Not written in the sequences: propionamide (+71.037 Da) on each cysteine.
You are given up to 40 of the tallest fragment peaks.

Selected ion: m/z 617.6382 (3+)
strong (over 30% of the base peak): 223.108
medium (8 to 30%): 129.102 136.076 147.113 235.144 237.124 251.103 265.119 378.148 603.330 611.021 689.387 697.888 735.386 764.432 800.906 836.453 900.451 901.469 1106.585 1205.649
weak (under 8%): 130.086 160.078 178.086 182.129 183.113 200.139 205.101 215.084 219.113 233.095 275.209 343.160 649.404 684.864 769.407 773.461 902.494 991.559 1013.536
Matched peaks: a2 = 223.108, imm Y = 136.076, b2 = 251.103, y9 = 1106.585, y1-H2O = 129.102, int TY-CO = 237.124, y6 = 764.432, y10 = 1205.649, y1 = 147.113, int TY = 265.119, y12++ = 735.386, y13++ = 800.906, y10++ = 603.330, y5 = 649.404, b2-H2O = 233.095, y8 = 991.559, y11++ = 684.864, y1-NH3 = 130.086, int DNI = 343.160, y2 = 275.209
Candidates, best first:
1) SYMTYVDNIDNFLKK (prob. 99%)
Formula: C84H127N19O26S
Matched intensity: 67%
Bond coverage: 10 of 14
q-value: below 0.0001
Protein match: Sodium/potassium-transporting ATPase subunit beta (ATP1B1, G3MWR4)
Taxon: Bos taurus
Neutral mass: 1849.893 Da

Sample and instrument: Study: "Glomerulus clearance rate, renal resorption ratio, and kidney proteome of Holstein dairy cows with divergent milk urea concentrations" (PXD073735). The sample comes from Bos taurus. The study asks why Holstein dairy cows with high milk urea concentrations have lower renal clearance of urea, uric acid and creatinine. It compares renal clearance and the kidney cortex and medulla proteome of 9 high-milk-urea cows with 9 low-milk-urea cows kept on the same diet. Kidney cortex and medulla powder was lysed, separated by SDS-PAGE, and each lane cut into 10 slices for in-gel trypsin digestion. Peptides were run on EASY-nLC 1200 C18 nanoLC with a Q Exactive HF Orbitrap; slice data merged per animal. Recorded for this sample: strain: German Holstein; material: kidney cortex and medulla; medium: total mixed ration, 15% crude protein. The protein sample was treated with trypsin for digestion. Spectra were acquired on Q Exactive HF.